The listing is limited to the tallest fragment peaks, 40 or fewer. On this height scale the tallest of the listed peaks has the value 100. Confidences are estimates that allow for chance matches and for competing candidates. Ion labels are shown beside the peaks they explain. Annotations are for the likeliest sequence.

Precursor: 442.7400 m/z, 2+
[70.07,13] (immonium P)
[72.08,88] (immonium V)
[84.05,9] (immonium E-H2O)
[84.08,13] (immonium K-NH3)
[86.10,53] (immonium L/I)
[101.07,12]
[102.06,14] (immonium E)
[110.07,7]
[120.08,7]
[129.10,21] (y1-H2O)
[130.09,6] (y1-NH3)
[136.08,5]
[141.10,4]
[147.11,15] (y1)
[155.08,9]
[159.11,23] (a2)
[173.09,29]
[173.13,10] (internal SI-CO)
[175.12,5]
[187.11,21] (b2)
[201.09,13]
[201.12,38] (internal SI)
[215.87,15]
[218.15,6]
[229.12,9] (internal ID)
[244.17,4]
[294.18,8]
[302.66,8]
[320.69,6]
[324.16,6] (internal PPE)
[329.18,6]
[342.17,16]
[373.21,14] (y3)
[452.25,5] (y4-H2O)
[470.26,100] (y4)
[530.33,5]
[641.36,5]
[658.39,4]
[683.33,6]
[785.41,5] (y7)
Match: VSIDPPEK - near certain
Calculated mass: 883.4651 Da
Precursor error: +0.4 ppm
Explained intensity: 72%
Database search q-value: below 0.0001
Protein's organism: Echinococcus multilocularis
Stretches of unproven order: I3-D4, P6-E7

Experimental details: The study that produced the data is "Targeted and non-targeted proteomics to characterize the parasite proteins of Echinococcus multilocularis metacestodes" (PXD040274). The sample was prepared from Echinococcus multilocularis. Conditions of this sample: material: metacestode vesicle tissue; method: nanoLC C18, Q Exactive, data-dependent label-free. Protein cleavage by trypsin. Tandem mass spectra were obtained by HCD.